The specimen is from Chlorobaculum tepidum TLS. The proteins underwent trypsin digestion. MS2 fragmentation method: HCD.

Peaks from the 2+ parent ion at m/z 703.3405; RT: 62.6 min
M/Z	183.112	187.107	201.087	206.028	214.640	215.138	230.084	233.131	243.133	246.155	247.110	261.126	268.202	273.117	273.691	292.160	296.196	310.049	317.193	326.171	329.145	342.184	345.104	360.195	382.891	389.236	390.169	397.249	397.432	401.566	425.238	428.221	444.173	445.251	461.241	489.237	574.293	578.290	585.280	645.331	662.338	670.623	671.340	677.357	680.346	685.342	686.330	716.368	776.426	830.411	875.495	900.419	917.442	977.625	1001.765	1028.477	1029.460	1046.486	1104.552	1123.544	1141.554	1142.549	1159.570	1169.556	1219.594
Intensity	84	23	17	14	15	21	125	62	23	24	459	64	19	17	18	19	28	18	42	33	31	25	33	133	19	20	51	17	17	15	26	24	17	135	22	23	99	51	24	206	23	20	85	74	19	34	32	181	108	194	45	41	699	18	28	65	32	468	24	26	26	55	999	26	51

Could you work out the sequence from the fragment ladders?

A neutral mass of 1404.666 Da follows from the precursor at m/z 703.3405 with charge 2+.

Series: y; read from: C-terminus; start: water plus a proton (19.018):
y2 246.155: +227.137 = possibly A + R, or L/I + N, or Q + V
y3 317.193: +71.038 = A
y4 445.251: +128.058 = Q
y5 574.293: +129.042 = E
y6 645.331: +71.038 = A
y7 716.368: +71.037 = A
y8 830.411: +114.043 = N
y9 917.442: +87.031 = S
y10 1046.486: +129.044 = E
y11 1159.570: +113.084 = L/I
The whole peptide (MH+) lies 246.10 above the last y ion, matching possibly M(+15.99) + V

Here is the b series, read from the N-terminus and starting from a proton (1.007):
b2 247.110: +246.103 = possibly M(+15.99) + V
b3 360.195: +113.085 = L/I
b4 489.237: +129.042 = E

Reading, N- to C-terminus: (246.103 Da)LESNAAEQA(227.137 Da) (unresolved stretches are given as masses). I and L are not distinguished.

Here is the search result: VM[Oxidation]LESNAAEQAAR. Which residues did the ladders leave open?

VM[Oxidation] weighs 246.104, for the gap of 246.103.
AR weighs 227.138, for the gap of 227.137.
Its calculated mass is 1404.667 Da, and the precursor gives 1404.666.

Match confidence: 99%
Annotated peaks: b(2)-CH4SO at 183.11, internal-AE at 201.09, internal-LE-CO at 215.14, internal-M[Oxidation]L-CO at 233.13, internal-LE at 243.13, y(2) at 246.16, b(2) at 247.11, internal-M[Oxidation]L at 261.13, internal-SNA at 273.12, b(3)-CH4SO at 296.20, y(3) at 317.19, internal-AEQ at 329.15, b(3)-H2O at 342.18, b(3) at 360.20, internal-M[Oxidation]LE at 390.17, b(4)-CH4SO at 425.24, y(4)-NH3 at 428.22, y(4) at 445.25, a(4) at 461.24, b(4) at 489.24, y(5) at 574.29, y(6) at 645.33, parent-CH4SO++ at 671.34, y(7) at 716.37, y(8) at 830.41, y(9)-NH3 at 900.42, y(9) at 917.44, y(10)-H2O at 1028.48, y(10)-NH3 at 1029.46, y(10) at 1046.49, y(11)-H2O at 1141.55, y(11)-NH3 at 1142.55, y(11) at 1159.57
Another precursor seems to contribute: SVDNDVVVSTTNR, 2+, precursor 703.35. Ions: b(2) at 187.11, y(5) at 578.29, y(6) at 677.36, y(7) at 776.43, y(8) at 875.50, y(11) at 1219.59